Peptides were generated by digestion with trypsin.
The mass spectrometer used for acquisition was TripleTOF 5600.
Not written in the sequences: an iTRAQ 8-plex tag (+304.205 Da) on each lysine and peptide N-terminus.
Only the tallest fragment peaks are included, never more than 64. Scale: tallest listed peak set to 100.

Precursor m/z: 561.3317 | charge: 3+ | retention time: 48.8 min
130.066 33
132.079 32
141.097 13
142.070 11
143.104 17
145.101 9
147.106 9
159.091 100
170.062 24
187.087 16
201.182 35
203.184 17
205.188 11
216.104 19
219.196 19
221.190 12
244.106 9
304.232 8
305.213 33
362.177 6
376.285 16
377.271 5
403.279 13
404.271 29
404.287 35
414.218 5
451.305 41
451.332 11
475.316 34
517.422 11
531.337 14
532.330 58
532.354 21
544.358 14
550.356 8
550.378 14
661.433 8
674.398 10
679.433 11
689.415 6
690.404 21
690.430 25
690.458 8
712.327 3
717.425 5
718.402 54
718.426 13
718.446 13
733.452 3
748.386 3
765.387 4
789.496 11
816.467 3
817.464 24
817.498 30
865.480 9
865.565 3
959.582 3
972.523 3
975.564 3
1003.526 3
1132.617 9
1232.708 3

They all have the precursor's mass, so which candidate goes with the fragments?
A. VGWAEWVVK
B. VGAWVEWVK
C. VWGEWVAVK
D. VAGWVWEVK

Answer: D
Ion matches (b and y): 5 for A, 8 for B, 4 for C and 10 for D.

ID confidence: 0.99
Peak assignments:
  159.091 immonium W
  305.213 cleaved tag
  376.285 a1
  404.287 b1
  414.218 int AGWV
  451.305 y1
  475.316 b2
  532.330 b3
  550.378 y2
  661.433 y3-H2O
  679.433 y3
  690.430 a4
  718.426 b4
  789.496 a5
  817.498 b5
  865.480 y4
  1132.617 b7